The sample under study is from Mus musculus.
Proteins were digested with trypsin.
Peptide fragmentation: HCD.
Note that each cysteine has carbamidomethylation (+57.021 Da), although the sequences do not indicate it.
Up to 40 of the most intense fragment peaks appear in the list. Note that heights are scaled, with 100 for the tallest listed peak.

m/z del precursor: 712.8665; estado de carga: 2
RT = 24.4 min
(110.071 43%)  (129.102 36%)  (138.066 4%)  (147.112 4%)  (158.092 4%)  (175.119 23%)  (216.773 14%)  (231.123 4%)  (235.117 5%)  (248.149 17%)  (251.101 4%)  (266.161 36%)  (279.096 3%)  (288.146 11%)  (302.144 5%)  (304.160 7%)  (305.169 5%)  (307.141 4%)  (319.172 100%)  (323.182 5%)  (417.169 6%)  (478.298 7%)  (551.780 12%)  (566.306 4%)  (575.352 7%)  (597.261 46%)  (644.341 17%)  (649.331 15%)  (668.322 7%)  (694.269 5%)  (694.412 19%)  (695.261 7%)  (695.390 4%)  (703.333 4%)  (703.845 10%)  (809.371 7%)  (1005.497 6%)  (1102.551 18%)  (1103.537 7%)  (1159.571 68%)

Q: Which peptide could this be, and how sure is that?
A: HKGPPVFTQEER 99%

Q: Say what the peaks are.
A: immonium H 110.071, y1-NH3 158.092, y1 175.119, b2-H2O 248.149, b2 266.161, y2 304.160, b3-H2O 305.169, b3 323.182, y9²⁺ 551.780, y11²⁺ 644.341, y6 809.371, y8 1005.497, y9 1102.551, y10 1159.571

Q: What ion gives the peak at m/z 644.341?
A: m/z 644.341 represents y11²⁺, namely the last 11 residues (KGPPVFTQEER), charge 2+.

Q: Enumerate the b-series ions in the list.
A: b2 and b3.

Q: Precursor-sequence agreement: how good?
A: The calculated m/z equals 712.8677; accordingly, the error equals -1.7 ppm.